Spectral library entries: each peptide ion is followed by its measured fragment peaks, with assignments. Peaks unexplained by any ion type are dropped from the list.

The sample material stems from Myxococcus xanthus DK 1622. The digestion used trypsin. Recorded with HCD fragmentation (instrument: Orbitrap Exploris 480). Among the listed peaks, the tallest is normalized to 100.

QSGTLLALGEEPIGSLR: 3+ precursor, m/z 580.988
259.0919,5 = EE internal
273.1736,2 = y5++
288.2033,3 = y2
298.1040,2 = GEE-H2O internal
300.1550,6 = LGE internal
316.1138,7 = GEE internal
321.7007,32 = y6++
356.1539,2 = b4-H2O
357.1426,3 = b4-NH3
359.1921,3 = SGTL internal
371.1911,2 = ALGE internal
375.2355,3 = y3
429.1991,3 = LGEE internal
432.2567,28 = y4
442.2310,2 = y8-NH3++
469.2413,4 = b5-H2O
470.2291,6 = b5-NH3
487.2488,5 = b5
545.3415,14 = y5
583.3141,8 = b6-NH3
600.3346,8 = b6
624.3795,3 = y6-H2O
625.3681,5 = y6-NH3
642.3940,100 = y6
653.3634,16 = b7-H2O
654.3530,12 = b7-NH3
671.3735,18 = b7
734.9284,2 = y14++
753.4291,4 = y7-H2O
766.4446,3 = b8-H2O
771.4374,19 = y7
784.4537,2 = b8
841.4767,3 = b9
900.4805,10 = y8
939.4922,4 = y9-H2O
952.5061,2 = b10-H2O
957.5002,37 = y9
970.5219,3 = b10
1070.5845,4 = y10
1081.5593,2 = b11-H2O
1099.5729,2 = b11
1141.6152,2 = y11
Certainty: confident

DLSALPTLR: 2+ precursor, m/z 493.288
272.1626,4 = LSA internal
298.1410,18 = b3-H2O
316.1510,7 = b3
369.1768,19 = b4-H2O
387.1866,6 = b4
469.2816,7 = y4-NH3
486.3035,86 = y4
599.3887,26 = y5
670.4280,33 = y6
757.4566,100 = y7
Certainty: confident